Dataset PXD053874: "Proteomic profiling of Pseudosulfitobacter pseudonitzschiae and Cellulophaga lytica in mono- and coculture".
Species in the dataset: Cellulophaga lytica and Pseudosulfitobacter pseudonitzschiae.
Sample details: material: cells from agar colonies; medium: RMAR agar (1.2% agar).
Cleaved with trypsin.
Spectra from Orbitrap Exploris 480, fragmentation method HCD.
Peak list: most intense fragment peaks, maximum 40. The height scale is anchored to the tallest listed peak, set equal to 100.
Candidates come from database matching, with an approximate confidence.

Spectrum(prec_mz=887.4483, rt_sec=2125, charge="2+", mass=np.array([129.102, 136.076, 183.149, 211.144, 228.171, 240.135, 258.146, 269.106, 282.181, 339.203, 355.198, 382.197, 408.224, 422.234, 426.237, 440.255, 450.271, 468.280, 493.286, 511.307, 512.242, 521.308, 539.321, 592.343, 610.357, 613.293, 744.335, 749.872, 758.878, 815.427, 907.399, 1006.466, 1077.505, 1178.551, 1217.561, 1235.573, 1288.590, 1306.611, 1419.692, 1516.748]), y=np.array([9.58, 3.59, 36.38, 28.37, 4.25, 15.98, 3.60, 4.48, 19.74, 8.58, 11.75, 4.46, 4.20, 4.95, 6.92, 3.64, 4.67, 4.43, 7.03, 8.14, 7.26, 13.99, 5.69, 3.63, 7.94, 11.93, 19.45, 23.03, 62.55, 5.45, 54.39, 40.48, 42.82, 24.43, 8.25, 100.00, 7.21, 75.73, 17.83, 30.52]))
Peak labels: 512.242 y4 | 613.293 y5 +T | 744.335 y6 +M | 907.399 y7 +Y | 1006.466 y8 +V | 1077.505 y9 +A | 1178.551 y10 +T | 1235.573 y11 +G | 1306.611 y12 +A | 1419.692 y13 +L | 1516.748 y14 +P | 758.878 y14(2+) | 258.146 b3 +GSL | 355.198 b4 +P | 468.280 b5 +L | 539.321 b6 +A | 1217.561 y11-H2O | 1288.590 y12-H2O | 749.872 y14-H2O(2+) | 240.135 b3-H2O | 450.271 b5-H2O | 521.308 b6-H2O | 183.149 int. LP-CO | 211.144 int. LP | 282.181 int. PLA | 339.203 int. PLAG | 136.076 Imm-Y
Peptide: GSLPLAGTAVYMTSYSR (confidence 0.99)
Mods: none
Molecular formula: C78H124N20O25S
Calculated mass: 1772.8767 Da
Backbone bonds with an ion: 11 of 16
Protein match: Phosphoribosylformylglycinamidine synthase (purL, F0RIM6)
Protein positions: 290-306
Taxon: Cellulophaga lytica
Neutral mass: 1772.882 Da
Residues the ladder does not order: G1-L3, S14-R17